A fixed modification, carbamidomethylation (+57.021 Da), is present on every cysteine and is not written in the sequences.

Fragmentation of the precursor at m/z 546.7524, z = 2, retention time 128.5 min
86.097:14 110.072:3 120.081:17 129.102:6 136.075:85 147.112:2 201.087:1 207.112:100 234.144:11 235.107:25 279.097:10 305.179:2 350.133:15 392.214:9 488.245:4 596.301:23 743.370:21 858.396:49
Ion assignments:
- F immonium, 120.081
- y1-H2O, 129.102
- Y immonium, 136.075
- y1, 147.112
- a2, 207.112
- y2, 234.144
- b2, 235.107
- internal YD, 279.097
- y3, 305.179
- b3, 350.133
- y4, 392.214
- y6, 596.301
- y7, 743.370
- y8, 858.396
ID: AYDFGFSASK
Posterior probability: 99%
Modifications: none | Molecular formula: C51H69N11O16 | Calculated mass: 1091.4924 Da | Error: -1.9 ppm | Intensity explained: 95% | Bond coverage: 7 of 9 | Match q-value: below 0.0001 | From protein: DUF1329 domain-containing protein (PP_0766, Q88PT2) | Protein's organism: Pseudomonas putida | Measured neutral mass: 1091.490 Da

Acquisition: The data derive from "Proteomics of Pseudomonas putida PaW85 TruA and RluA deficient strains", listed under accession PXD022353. Origin (species): Pseudomonas putida KT2440. The sample: strain: PaW85 (KT2440 isogenic); material: whole cells; genotype: rluA deletion; medium: M9 glucose + casamino acids; time: mid-log phase. enzyme=trypsin. Instrument = LTQ Orbitrap XL.